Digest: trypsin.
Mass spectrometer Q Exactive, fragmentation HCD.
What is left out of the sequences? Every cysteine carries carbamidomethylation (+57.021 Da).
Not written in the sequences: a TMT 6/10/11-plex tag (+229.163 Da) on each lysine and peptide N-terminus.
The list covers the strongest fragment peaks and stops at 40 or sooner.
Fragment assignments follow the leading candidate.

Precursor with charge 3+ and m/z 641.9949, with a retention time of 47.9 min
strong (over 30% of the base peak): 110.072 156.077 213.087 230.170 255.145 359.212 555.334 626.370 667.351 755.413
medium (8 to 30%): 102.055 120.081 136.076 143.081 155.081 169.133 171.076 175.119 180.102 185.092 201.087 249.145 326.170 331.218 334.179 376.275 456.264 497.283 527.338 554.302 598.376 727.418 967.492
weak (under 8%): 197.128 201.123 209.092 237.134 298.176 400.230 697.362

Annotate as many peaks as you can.
ion	m/z
y1 +H	156.077
y2 +V	255.145
y7	697.362
b1 +E	359.212
b2 +P	456.264
b3 +V	555.334
b4 +A	626.370
b5 +E	755.413
b7 +PD	967.492
y2-H2O	237.134
a1	331.218
a3	527.338
a4	598.376
a5	727.418
internal-PV-CO	169.133
internal-PD-CO	185.092
internal-PV	197.128
internal-AE	201.087
internal-PD	213.087
internal-PDI	326.170
E immonium	102.055
H immonium	110.072
cleaved tag	230.170

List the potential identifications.
EPVAEPDIM[+15.9949]ATNGVVH
Chance of being right: 99%
Lower-ranked matches: none

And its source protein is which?
Transforming growth factor-beta-induced protein ig-h3 (TGFBI, Q15582), residues 611 to 626.